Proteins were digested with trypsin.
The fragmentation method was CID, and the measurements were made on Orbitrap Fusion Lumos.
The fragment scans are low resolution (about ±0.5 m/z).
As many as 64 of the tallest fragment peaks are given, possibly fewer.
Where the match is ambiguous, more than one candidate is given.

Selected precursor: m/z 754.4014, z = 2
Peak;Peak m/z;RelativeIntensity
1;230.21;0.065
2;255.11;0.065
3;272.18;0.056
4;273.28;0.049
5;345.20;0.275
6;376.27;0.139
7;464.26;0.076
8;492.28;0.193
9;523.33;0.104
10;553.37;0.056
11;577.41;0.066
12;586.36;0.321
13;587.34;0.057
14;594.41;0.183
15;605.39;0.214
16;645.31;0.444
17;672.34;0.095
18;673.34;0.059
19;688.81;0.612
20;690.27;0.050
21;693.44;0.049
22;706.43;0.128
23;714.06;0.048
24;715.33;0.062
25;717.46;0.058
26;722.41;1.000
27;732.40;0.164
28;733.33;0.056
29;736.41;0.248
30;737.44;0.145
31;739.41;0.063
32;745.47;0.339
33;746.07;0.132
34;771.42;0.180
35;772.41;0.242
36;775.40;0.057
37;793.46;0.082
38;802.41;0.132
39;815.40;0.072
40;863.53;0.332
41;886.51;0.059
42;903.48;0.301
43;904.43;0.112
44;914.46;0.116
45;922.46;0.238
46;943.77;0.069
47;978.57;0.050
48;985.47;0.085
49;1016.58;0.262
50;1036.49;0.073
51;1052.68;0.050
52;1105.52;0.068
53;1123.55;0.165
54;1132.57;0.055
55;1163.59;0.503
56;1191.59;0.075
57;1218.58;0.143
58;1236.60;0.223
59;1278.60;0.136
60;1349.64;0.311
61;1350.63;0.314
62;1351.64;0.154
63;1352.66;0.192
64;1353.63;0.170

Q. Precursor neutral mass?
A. 1506.788 Da, which is the difference m/z − 1.00728 multiplied by 2.

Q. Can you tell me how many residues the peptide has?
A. 11 residues long.

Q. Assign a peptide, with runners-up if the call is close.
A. [TMT6plex]-DFLTSENSLPR, secure

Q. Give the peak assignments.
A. y10 at 1163.59; precursor-H2O^2+ at 745.47; y5 at 586.36; y8 at 903.48; b1 at 345.20; y9 at 1016.58; b6 at 922.46; b9 at 1236.60; b3 at 605.39; b2 at 492.28; b8 at 1123.55; b9-H2O at 1218.58; y7 at 802.41; b4 at 706.43; b5 at 793.46; a2 at 464.26; b7 at 1036.49; b8-H2O at 1105.52; a3 at 577.41; y2-NH3 at 255.11; y6 at 715.33; y8-NH3 at 886.51; b5-H2O at 775.40; y2 at 272.18

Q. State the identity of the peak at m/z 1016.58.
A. Ion y9 is the peak at m/z 1016.58: the last 9 residues (LTSENSLPR), charge 1+.